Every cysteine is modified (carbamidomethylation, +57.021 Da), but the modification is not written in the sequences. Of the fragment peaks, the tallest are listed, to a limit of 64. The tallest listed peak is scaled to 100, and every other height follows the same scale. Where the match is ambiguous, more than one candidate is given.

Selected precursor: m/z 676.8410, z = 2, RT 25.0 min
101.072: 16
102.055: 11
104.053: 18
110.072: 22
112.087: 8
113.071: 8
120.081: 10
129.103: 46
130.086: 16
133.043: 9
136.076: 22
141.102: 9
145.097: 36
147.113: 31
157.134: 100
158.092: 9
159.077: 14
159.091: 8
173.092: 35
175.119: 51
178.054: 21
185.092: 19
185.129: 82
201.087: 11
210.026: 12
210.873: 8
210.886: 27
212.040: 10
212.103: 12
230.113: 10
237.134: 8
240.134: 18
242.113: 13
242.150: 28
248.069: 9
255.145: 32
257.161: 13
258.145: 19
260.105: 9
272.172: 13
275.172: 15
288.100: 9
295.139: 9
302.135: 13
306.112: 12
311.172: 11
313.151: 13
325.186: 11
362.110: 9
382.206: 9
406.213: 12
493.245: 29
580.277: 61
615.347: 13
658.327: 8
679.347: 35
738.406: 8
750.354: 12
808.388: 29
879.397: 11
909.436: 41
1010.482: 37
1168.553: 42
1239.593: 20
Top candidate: IAGTTTEVSSMQK (99%)
Molecular formula: C55H97N15O22S
Theoretical neutral mass: 1351.6653 Da
Error: +1.6 ppm
Backbone bonds with an ion: 12 of 12
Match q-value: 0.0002
Residues whose order the peaks leave open: none
Assigned peaks: 101.072 = imm Q, 102.055 = imm E, 104.053 = imm M, 129.103 = y1-H2O, 130.086 = y1-NH3, 147.113 = y1, 157.134 = a2, 159.077 = internal GT, 185.129 = b2, 212.103 = internal AGT-H2O, 230.113 = internal AGT, 242.150 = b3, 257.161 = y2-H2O, 258.145 = y2-NH3, 260.105 = internal MQ, 275.172 = y2, 288.100 = internal SSM-H2O, 306.112 = internal SSM, 325.186 = b4-H2O, 406.213 = y3, 493.245 = y4, 580.277 = y5, 679.347 = y6, 808.388 = y7, 909.436 = y8, 1010.482 = y9, 1168.553 = y11, 1239.593 = y12

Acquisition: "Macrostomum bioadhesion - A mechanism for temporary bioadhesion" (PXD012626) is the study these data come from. The sample was prepared from Macrostomum lignano. Conditions of this sample: strain: DV1; material: tail tissue; extract: deglycosylated. For digestion, trypsin was used. Fragment spectra were generated by HCD and measured on Q Exactive.